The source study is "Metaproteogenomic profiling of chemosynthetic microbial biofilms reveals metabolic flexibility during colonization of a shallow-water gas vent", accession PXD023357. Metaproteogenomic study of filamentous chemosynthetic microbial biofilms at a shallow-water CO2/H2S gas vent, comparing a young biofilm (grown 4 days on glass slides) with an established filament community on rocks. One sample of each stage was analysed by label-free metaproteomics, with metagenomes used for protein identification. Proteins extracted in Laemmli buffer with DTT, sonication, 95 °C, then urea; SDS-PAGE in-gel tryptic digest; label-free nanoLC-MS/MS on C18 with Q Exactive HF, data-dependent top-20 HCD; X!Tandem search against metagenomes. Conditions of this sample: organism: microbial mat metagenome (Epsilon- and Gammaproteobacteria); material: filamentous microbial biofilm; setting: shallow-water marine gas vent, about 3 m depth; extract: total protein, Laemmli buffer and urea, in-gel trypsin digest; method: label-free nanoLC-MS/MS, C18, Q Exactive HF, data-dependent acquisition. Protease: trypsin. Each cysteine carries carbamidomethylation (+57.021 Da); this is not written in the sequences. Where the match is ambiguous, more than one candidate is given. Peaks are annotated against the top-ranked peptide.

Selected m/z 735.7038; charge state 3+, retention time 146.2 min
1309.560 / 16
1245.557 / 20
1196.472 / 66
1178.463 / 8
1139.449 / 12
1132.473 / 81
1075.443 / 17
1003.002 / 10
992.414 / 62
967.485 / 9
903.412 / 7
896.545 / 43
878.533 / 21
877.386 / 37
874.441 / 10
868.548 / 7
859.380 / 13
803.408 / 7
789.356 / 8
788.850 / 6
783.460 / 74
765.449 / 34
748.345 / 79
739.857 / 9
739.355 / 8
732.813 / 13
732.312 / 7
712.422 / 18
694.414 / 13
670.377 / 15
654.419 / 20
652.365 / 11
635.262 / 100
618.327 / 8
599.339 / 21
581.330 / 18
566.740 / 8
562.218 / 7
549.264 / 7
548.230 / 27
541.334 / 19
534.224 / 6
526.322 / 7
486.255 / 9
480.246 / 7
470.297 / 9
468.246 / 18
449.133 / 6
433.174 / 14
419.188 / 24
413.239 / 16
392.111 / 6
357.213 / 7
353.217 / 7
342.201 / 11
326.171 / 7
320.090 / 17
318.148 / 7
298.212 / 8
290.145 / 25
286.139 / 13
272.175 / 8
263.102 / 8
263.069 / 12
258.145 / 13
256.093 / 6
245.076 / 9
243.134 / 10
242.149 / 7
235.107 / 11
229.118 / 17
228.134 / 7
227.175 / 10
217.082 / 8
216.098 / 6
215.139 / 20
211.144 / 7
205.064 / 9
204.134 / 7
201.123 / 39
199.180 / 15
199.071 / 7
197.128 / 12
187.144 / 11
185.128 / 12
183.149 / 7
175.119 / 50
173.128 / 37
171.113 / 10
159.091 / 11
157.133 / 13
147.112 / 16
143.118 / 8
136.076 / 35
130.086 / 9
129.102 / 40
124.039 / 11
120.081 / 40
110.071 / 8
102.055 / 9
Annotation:
- a_1, 102.055
- int LG-28, 143.118
- int IA-28, 157.133
- int LG, 171.113
- int LS-28, 173.128
- y_1, 175.119
- int IA, 185.128
- int SE-18, 199.071
- int II-28, 199.180
- int LS, 201.123
- int GM(ox), 205.064
- a_2, 215.139
- int SE, 217.082
- int II, 227.175
- int DI, 229.118
- b_2, 243.134
- int DE, 245.076
- int M(ox)D, 263.069
- y_2, 290.145
- int IIA, 298.212
- int LGM(ox), 318.148
- int GM(ox)D, 320.090
- int DII, 342.201
- b_3-18, 353.217
- int LKD, 357.213
- int M(ox)DE, 392.111
- int DIIA, 413.239
- y_3, 419.188
- int LGM(ox)D, 433.174
- int GM(ox)DE, 449.133
- b_4-18, 468.246
- int LKDI, 470.297
- b_4, 486.255
- y_4, 548.230
- b_5-18, 581.330
- b_5, 599.339
- y_5, 635.262
- b_6-18, 694.414
- b_6, 712.422
- y_6, 748.345
- b_7-18, 765.449
- b_7, 783.460
- y_7-18, 859.380
- a_8, 868.548
- y_7, 877.386
- b_8-18, 878.533
- b_8, 896.545
- y_8, 992.414
- y_10-64, 1132.473
- y_9, 1139.449
- y_10-18, 1178.463
- y_10, 1196.472
- y_11-64, 1245.557
- y_11, 1309.560
Candidate: ELKDIIAILGM(ox)DELSEEDR (prob. 0.99)
Modifications: oxidation on M11; Chemical formula: C93H157N23O36S; Precursor mass error: +0.6 ppm; Matched intensity: 70%